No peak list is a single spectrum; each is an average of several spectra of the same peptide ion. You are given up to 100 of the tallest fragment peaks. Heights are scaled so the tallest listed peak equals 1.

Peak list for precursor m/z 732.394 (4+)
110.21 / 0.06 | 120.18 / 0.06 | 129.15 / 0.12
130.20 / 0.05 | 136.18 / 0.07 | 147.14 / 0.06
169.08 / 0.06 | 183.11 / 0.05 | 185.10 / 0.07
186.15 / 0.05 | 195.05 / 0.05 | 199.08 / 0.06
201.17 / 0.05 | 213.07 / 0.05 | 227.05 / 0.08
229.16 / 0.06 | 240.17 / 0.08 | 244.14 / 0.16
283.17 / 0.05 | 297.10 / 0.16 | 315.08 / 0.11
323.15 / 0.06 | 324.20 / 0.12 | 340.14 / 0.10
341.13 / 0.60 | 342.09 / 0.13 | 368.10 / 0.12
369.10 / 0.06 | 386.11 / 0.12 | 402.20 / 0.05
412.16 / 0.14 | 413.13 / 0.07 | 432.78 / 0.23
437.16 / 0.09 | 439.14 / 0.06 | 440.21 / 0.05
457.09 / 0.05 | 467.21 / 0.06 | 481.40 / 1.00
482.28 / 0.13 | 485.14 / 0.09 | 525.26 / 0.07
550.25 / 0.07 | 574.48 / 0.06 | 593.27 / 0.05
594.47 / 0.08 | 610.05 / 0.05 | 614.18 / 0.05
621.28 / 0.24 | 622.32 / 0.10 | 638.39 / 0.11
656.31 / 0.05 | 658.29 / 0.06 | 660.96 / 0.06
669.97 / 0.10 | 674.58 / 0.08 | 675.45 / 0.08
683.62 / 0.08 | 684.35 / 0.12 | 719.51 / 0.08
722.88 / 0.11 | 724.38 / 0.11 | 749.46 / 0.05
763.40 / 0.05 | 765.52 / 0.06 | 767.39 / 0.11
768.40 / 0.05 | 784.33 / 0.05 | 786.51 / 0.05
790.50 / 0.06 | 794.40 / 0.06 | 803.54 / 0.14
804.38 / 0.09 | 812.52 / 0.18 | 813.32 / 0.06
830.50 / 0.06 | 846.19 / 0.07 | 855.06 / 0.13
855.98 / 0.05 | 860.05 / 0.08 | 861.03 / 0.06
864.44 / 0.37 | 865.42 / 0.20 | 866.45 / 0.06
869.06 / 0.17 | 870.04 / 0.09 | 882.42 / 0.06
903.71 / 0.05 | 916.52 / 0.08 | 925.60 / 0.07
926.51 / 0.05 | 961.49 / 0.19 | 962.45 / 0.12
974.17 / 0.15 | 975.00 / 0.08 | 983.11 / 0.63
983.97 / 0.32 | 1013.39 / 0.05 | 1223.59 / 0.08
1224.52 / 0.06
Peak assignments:
m/z 147.14: y1
m/z 244.14: y2
m/z 341.13: y3
m/z 412.16: y4
m/z 525.26: y5
m/z 638.39: y6
m/z 767.39: y7
m/z 864.44: y8
m/z 432.78: y8++
m/z 961.49: y9
m/z 481.40: y9++
m/z 315.08: b3
m/z 386.11: b4
m/z 485.14: b5
m/z 614.18: b6
m/z 684.35: b12++
m/z 784.33: b14++
m/z 983.11: b18++
m/z 227.05: y2-NH3
m/z 323.15: y3-H2O
m/z 324.20: y3-NH3
m/z 621.28: y6-NH3
m/z 749.46: y7-H2O
m/z 169.08: b2-H2O
m/z 297.10: b3-H2O
m/z 368.10: b4-H2O
m/z 467.21: b5-H2O
m/z 724.38: b7-H2O
m/z 622.32: y6-NH3 isotope
m/z 768.40: y7 isotope
m/z 865.42: y8 isotope
m/z 962.45: y9 isotope
Matches:
#1 EGQAVEKPIYN(deam)HVTGLLDPPELIAPPK (0.99)
PTMs: deamidation on N11 | Calculated monoisotopic mass: 2925.5488 Da | Share of listed intensity explained: 52% | Bond coverage: 15 of 26 | Order not shown by the fragments: E1-Q3, K7-H12, V13-T14, G15-D18

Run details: The sample originates from Zea mays. Fragmentation used: HCD. Fragment tolerance: 0.5 m/z.